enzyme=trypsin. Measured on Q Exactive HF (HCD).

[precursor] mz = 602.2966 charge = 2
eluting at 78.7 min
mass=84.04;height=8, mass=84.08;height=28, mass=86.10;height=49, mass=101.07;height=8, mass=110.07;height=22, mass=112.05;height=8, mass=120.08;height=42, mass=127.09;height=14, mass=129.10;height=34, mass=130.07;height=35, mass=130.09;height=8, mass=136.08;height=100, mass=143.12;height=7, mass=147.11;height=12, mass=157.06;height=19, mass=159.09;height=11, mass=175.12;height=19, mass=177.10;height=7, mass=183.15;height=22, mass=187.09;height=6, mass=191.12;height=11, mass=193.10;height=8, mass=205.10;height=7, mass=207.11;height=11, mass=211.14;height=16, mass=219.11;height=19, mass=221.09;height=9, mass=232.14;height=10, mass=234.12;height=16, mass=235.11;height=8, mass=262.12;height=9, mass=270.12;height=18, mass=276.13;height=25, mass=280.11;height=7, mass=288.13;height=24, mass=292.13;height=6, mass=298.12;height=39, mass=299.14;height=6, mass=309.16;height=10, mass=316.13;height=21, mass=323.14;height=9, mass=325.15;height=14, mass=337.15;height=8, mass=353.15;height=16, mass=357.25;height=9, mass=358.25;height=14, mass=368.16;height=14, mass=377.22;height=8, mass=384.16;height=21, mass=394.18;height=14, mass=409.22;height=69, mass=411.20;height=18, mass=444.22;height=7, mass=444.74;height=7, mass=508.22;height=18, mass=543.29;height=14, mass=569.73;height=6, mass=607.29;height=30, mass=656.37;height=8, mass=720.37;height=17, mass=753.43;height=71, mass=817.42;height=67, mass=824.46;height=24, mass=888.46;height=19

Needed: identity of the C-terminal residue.
Arginine, R.

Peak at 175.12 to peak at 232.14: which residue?
The residue matching the gap of 57.02 is glycine (G), residue mass 57.02.

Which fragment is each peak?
{"175.12": "y1", "232.14": "y2", "508.22": "y4", "607.29": "y5", "720.37": "y6", "817.42": "y7", "409.22": "y7²⁺", "888.46": "y8", "444.74": "y8²⁺", "316.13": "b2", "444.22": "y4-CH4SO", "543.29": "y5-CH4SO", "656.37": "y6-CH4SO", "753.43": "y7-CH4SO", "377.22": "y7-CH4SO²⁺", "824.46": "y8-CH4SO", "298.12": "b2-H2O", "288.13": "a2", "84.04": "Imm-E-H2O", "86.10": "Imm-L/I", "159.09": "Imm-W"}

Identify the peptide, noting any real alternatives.
EWAPLVM[Oxidation]EGR
Chance of being right: 99%
Also possible: none in contention